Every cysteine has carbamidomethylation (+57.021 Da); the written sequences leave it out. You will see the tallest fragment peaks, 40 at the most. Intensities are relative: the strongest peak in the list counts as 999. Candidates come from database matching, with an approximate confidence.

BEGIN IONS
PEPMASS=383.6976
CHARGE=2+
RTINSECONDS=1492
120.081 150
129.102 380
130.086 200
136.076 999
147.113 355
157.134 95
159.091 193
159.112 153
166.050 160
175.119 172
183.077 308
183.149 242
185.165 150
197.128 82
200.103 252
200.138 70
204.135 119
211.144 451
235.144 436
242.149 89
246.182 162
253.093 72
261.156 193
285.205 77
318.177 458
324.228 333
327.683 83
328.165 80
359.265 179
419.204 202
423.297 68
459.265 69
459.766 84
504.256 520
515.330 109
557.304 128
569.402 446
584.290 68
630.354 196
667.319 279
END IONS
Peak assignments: y1 +K (147.113), y2 +G (204.135), y3 +G (261.156), y4 +G (318.177), y5 +W (504.256), y6 +Y (667.319), y1-H2O (129.102), y1-NH3 (130.086), a2 (235.144), imm(Y) (136.076), imm(W) (159.091)
Proposed peptide: VYWGGGK
Conf.: 99%
Modified residues: none
Chemical formula: C37H51N9O9
Precursor mass error: -0.4 ppm
Order taken from the database: none

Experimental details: Recorded for this sample: organism: Metallosphaera javensis; material: whole cells; treatment: none (host monoculture). The proteins were cleaved with trypsin. Tandem mass spectra were obtained on Orbitrap Exploris 480 by means of HCD fragmentation.